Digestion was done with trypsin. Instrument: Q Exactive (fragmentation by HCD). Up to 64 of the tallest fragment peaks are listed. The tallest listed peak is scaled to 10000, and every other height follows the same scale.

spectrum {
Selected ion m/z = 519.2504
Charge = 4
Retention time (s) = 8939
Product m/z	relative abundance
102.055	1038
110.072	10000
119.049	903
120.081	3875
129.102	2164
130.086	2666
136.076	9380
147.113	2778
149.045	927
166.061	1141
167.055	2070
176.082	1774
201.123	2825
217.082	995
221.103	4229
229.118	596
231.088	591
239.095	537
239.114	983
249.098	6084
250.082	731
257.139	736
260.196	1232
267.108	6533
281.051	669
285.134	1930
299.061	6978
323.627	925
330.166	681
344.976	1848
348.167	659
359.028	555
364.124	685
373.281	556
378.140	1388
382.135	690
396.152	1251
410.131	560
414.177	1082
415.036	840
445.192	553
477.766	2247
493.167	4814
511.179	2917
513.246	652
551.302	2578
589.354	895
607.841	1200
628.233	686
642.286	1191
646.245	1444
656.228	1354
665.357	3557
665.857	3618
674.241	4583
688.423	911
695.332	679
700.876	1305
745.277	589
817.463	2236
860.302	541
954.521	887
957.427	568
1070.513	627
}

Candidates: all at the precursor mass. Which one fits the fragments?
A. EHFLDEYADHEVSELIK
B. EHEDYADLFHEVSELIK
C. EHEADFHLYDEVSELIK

B
The b and y ions that match come to 11 for A, 18 for B and 8 for C.

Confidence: high, 99%
Peak annotations: 102.055 [a1], 110.072 [immonium H], 120.081 [immonium F], 129.102 [y1-H2O], 130.086 [y1-NH3], 136.076 [immonium Y], 147.113 [y1], 201.123 [internal-DL-CO], 217.082 [internal-SE], 229.118 [internal-DL], 239.114 [a2], 249.098 [b2-H2O], 257.139 [internal-FH-CO], 260.196 [y2], 267.108 [b2], 285.134 [internal-FH], 330.166 [internal-SEL], 364.124 [internal-HED-H2O], 373.281 [y3], 378.140 [b3-H2O], 382.135 [internal-HED], 396.152 [b3], 414.177 [internal-FHE], 445.192 [internal-EVSE], 477.766 [y8^2+], 493.167 [b4-H2O], 511.179 [b4], 513.246 [internal-DLFH], 551.302 [y9^2+], 589.354 [y5], 607.841 [y10^2+], 646.245 [a5], 656.228 [b5-H2O], 665.357 [y11^2+], 665.857 [y11^2+ isotope], 674.241 [b5], 688.423 [y6], 700.876 [y12^2+], 745.277 [b6], 817.463 [y7], 860.302 [b7], 954.521 [y8]